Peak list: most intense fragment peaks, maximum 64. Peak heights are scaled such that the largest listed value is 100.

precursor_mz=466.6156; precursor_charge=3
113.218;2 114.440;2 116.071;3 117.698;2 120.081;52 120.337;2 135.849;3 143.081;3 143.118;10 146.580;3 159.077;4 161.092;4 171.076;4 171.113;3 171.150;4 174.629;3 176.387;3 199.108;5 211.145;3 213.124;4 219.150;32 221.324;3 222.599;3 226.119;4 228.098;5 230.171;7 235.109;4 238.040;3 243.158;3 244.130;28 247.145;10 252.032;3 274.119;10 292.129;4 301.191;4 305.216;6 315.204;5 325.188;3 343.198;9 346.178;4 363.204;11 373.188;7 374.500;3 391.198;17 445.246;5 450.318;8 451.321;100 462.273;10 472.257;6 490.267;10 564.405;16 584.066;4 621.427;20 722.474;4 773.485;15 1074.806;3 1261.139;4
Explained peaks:
451.321,y1 +K[+304.2071]
564.405,y2 +L
621.427,y3 +G
722.474,y4 +T
247.145,b2 +VF
391.198,b4 +SG
490.267,b5 +V
373.188,b4-H2O
472.257,b5-H2O
219.150,a2
363.204,a4
462.273,a5
143.118,int(GL-CO)
159.077,int(TG)
171.113,int(GL)
226.119,int(SGV-H2O)
235.109,int(FS)
244.130,int(SGV)
274.119,int(FSG-H2O)
292.129,int(FSG)
343.198,int(SGVV)
120.081,F immonium
305.216,whole tag
Hits:
1) VFSGVVSTGLK[+304.2071] (near certain)
Matched intensity: 74%; Backbone bonds with an ion: 7 of 10; Source protein: Elongation factor 2 (Eef2, P58252); Protein's organism: Mus musculus

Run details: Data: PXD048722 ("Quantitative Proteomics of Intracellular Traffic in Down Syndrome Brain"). Derived from Mus musculus. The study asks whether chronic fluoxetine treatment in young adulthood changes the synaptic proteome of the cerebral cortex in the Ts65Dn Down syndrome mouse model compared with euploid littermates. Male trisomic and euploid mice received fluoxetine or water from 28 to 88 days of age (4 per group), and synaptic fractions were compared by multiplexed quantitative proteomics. Enzyme: trypsin. Source instrument: Orbitrap Fusion.